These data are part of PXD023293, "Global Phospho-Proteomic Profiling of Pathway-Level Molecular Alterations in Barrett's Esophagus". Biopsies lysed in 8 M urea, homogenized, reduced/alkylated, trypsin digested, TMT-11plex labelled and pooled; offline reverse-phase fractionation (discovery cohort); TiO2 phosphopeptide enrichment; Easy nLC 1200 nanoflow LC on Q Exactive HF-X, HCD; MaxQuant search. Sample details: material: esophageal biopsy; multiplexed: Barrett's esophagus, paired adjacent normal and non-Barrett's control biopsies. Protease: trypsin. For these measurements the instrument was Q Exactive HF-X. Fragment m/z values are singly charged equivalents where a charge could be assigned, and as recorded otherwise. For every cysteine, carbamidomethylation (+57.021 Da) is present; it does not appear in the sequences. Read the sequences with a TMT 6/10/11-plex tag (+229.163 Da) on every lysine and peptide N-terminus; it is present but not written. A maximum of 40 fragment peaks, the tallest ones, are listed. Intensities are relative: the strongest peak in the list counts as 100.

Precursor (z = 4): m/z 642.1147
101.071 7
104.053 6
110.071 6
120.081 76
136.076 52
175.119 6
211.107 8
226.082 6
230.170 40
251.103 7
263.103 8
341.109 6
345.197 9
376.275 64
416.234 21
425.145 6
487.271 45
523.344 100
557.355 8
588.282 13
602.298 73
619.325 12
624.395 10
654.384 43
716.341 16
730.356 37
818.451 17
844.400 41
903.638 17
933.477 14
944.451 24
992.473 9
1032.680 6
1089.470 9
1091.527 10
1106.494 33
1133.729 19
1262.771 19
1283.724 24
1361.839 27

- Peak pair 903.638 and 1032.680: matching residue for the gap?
  Taking the difference yields 129.042, in agreement with glutamate (E), residue mass 129.043.

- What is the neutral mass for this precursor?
  The value is 2564.430 Da, the product of (m/z − 1.00728) and 4.

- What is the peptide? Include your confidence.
  ENDQLDFIVETEGLKK
Confidence: 0.99

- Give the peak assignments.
  101.071,imm Q
120.081,imm F
230.170,intact tag
376.275,y1+
588.282,b3+
716.341,b4+
903.638,y4+
944.451,b6+
1032.680,y5+
1091.527,b7+
1133.729,y6+
1262.771,y7+
1361.839,y8+

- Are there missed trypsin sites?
  No cut occurred after K15, so the count is 1.

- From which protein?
  Tripartite motif-containing protein 2 (TRIM2, Q9C040), residues 295 to 310.

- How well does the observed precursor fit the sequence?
  The error is -0.4 ppm relative to the theoretical m/z of 642.1149.

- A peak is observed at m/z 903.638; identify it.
  Peak m/z 903.638 -> y4+: the last 4 residues (GLKK), charge 1+.